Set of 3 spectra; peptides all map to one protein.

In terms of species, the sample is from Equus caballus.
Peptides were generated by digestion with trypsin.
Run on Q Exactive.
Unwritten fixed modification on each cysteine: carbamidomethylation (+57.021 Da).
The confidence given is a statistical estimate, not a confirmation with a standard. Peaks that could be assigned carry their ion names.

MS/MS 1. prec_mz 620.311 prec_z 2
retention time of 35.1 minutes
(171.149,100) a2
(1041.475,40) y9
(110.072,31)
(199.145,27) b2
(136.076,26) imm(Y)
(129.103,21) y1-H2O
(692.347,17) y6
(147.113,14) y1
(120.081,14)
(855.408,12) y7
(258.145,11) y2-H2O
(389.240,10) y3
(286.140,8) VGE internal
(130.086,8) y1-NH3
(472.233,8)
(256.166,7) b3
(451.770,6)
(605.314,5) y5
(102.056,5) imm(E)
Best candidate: VVGEYSSELEK
ID confidence: 0.99
Alternative assignments: none

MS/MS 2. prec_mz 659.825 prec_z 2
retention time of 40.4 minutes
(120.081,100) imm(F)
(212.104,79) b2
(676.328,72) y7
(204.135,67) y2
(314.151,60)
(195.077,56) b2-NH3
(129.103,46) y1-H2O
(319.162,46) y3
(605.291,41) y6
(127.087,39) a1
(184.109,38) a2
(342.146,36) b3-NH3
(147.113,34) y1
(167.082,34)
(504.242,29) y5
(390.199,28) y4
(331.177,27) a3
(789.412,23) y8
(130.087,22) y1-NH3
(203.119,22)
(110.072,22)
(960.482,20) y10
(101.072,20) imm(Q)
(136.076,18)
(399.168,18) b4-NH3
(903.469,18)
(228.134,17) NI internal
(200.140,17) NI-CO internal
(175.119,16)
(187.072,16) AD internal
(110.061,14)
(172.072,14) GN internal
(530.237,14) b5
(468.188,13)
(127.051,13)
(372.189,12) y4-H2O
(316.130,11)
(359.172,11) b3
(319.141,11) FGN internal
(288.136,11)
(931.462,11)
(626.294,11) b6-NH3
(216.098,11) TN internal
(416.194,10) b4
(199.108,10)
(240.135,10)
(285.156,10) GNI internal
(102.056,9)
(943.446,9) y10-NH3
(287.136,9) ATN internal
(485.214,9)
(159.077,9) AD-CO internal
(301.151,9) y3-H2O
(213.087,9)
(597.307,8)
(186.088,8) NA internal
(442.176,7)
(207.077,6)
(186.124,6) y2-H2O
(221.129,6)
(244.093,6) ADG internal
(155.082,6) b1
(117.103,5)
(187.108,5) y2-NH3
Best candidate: (+26.02)-QGFGNIATNADGK
ID confidence: 0.85
Alternative assignments: none

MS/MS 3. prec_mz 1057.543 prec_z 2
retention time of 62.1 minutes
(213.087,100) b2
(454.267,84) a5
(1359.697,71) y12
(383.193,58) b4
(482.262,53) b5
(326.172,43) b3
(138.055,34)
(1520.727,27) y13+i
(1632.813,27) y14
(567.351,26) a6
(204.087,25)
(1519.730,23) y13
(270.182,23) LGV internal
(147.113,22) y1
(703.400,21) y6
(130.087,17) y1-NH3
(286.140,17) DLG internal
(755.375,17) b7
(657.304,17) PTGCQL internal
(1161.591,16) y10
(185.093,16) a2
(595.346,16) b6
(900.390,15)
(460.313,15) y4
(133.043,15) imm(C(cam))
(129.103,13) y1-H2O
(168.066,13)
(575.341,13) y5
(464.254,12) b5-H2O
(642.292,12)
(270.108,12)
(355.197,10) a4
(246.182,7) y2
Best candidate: PDLGVLCPTGCQLQDTLVK
ID confidence: 0.99
Alternative assignments: none

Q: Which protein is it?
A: Fibrinogen beta chain (FGB, F6PH38).

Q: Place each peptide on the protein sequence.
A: PDLGVLCPTGCQLQDTLVK (104-122), VVGEYSSELEK (172-182), QGFGNIATNADGK (305-317).

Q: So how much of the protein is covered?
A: 43/495 residues (9%).